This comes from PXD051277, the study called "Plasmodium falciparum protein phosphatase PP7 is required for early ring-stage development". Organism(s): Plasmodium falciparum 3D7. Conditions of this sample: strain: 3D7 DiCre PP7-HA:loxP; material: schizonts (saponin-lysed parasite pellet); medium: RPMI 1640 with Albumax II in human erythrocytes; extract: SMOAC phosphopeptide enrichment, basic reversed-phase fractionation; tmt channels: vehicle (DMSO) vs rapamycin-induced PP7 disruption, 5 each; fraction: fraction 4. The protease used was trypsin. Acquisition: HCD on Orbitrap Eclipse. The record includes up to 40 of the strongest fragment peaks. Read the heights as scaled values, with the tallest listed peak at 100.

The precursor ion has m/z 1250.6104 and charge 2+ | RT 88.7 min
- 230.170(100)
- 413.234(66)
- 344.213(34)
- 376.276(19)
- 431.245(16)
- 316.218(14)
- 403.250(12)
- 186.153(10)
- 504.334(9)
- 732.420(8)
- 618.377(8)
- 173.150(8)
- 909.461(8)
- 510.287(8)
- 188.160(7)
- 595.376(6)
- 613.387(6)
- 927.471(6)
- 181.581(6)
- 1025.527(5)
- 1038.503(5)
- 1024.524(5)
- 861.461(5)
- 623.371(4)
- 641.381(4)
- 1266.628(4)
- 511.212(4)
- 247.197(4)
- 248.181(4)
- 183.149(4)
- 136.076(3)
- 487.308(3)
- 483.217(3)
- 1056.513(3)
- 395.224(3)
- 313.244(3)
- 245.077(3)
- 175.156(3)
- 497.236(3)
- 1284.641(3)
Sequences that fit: {"(tmt)-NS(ph)PIGNDEINIYENNQK(tmt)": "near certain, 98%"}
Precursor error: +0.6 ppm
Bond coverage: 8 of 16
Protein: DNA 3'-5' helicase (PF3D7_0514100, Q8I3W6)
Location: 857-873
Precursor neutral mass: 2499.206 Da
Explained peaks:
136.076	imm Y
230.170	cleaved tag
245.077	int. DE
316.218	a1
344.213	b1
376.276	y1
413.234	b2-98
483.217	a2
487.308	y2-17
497.236	int. PIGND
504.334	y2
510.287	b3-98
511.212	b2
618.377	y3
623.371	b4-98
732.420	y4
861.461	y5
909.461	b7-98
1024.524	y6
1025.527	y6 isotope
1038.503	b8-98